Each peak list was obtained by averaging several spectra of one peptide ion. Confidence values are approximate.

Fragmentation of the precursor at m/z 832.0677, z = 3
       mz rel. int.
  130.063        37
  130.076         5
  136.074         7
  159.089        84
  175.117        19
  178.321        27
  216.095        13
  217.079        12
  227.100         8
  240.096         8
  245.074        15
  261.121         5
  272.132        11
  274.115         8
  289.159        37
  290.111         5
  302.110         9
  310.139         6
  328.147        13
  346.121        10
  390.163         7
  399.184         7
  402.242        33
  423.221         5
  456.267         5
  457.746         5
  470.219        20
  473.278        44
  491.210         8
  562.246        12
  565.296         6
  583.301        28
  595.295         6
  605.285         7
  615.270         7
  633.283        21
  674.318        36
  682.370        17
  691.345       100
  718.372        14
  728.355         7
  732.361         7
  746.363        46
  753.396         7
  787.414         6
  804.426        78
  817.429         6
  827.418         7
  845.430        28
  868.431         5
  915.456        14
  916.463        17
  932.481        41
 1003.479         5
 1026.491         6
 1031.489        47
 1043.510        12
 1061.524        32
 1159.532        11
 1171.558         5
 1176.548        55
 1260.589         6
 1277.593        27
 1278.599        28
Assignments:
y1	175.117
y2	289.159
y3	402.242
y4	473.278
y5	691.345
y6	804.426
y7	932.481
y8	1061.524
y9	1176.548
y10	1277.593
b2	261.121
b3	390.163
b4	491.210
b5	562.246
b6	633.283
b7	746.363
b8	845.430
b9	916.463
b10	1031.489
y2-NH3	272.132
y5-NH3	674.318
y7-NH3	915.456
y8-H2O	1043.510
y9-NH3	1159.532
b6-H2O	615.270
b7-H2O	728.355
b8-H2O	827.418
a6	605.285
a7	718.372
a8	817.429
int TD	217.079
int PE	227.100
int DE	245.074
int DW-CO	274.115
int W(diox)A	290.111
int DW	302.110
int PET-H2O	310.139
int PET	328.147
int TDE	346.121
int PETA	399.184
int PETAA	470.219
int PETAAL	583.301
imm. Y	136.074
imm. W	159.089
y10 M+1	1278.599
First choice: YPETAALVADWTDEQIW(diox)ALNR [0.99]
Chemical formula: C112H164N28O37
Intensity explained: 85%
From protein: Pyruvate dehydrogenase E1 component (aceE, P0AFG8)
Position in protein: 342-362
Residues whose order the peaks leave open: Y1-P2

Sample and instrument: This sample is of Escherichia coli origin. Peptide fragmentation: HCD.